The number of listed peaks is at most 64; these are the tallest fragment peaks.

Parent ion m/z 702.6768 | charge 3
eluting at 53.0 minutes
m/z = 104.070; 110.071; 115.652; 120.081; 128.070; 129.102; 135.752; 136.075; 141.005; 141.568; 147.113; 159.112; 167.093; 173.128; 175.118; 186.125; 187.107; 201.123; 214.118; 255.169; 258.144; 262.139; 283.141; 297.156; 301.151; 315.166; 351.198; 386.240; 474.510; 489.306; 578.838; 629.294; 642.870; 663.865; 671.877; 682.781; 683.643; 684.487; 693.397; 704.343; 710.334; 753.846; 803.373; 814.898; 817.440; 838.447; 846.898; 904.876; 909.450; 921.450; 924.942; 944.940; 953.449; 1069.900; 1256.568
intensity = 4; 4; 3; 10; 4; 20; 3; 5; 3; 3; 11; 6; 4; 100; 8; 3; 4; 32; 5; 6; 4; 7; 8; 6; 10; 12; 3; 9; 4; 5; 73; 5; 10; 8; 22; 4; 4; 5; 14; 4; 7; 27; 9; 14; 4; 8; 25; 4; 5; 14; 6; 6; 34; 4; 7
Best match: SLGGVSVSYAM(+15.99)EAHPDKVDK, probability 99%
Theoretical neutral mass: 2105.0099 Da; Explained intensity: 61%; Bond coverage: 12 of 19; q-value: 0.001; Protein's organism: Marchantia polymorpha; Cleavage: one end was not made by the enzyme
Peak annotations:
110.071	imm. H
129.102	y(1)-H2O
136.075	imm. Y
147.113	y(1)
159.112	internal-VS-CO
173.128	a(2)
187.107	internal-VS
201.123	b(2)
214.118	internal-GGV
258.144	b(3)
262.139	y(2)
297.156	b(4)-H2O
301.151	internal-GGVS
315.166	b(4)
351.198	y(6)^2+
489.306	y(4)
710.334	y(12)^2+
753.846	y(13)^2+
803.373	y(14)^2+
814.898	y(15)-CH4SO^2+
838.447	y(7)
846.898	y(15)^2+
921.450	y(18)-CH4SO^2+
924.942	y(17)^2+
944.940	y(18)-NH3^2+
953.449	y(18)^2+

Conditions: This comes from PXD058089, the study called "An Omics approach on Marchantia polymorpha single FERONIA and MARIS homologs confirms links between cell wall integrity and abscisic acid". This one is from Marchantia polymorpha. Proteolytic enzyme: trypsin. Which instrument and fragmentation? Q Exactive Plus and HCD.